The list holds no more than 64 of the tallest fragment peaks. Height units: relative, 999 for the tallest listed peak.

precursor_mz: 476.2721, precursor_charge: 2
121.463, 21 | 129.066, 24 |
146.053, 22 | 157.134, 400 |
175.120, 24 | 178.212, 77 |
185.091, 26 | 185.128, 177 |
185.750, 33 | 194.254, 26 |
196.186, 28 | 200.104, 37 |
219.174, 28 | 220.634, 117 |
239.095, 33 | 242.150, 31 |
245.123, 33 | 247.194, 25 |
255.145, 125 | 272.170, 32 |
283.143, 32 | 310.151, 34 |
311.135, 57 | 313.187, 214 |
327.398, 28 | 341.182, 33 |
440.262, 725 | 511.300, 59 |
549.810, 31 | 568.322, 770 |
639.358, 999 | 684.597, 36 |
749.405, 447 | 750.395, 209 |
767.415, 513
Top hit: ALQAGAPAPR
ID confidence: 0.99
Modifications: none; Theoretical neutral mass: 950.5298 Da; Precursor mass error: -0.1 ppm; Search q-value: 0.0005; Specificity: one end was not made by the enzyme; Stretches of unproven order: A1-L2, P7-A8
Explained peaks: 129.066 int AG, 157.134 a2, 175.120 y1, 185.128 b2, 200.104 int QA, 242.150 int LQ, 255.145 y2-NH3, 272.170 y2, 313.187 b3, 440.262 y4, 511.300 y5, 568.322 y6, 639.358 y7, 750.395 y8-NH3, 767.415 y8

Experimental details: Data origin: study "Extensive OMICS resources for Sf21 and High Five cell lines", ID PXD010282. Organisms in this study: Spodoptera frugiperda and Trichoplusia ni. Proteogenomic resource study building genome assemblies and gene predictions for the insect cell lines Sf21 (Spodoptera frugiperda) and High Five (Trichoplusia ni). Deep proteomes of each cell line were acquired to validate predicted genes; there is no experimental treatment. Recorded for this sample: strain: High Five; material: cells; extract: tryptic peptides, high pH reversed-phase prefractionated; method: MaxQuant Andromeda peak list, HCD FTMS. Protease for the digest: trypsin. Fragments with a clear isotope pattern were recalculated as singly charged ions.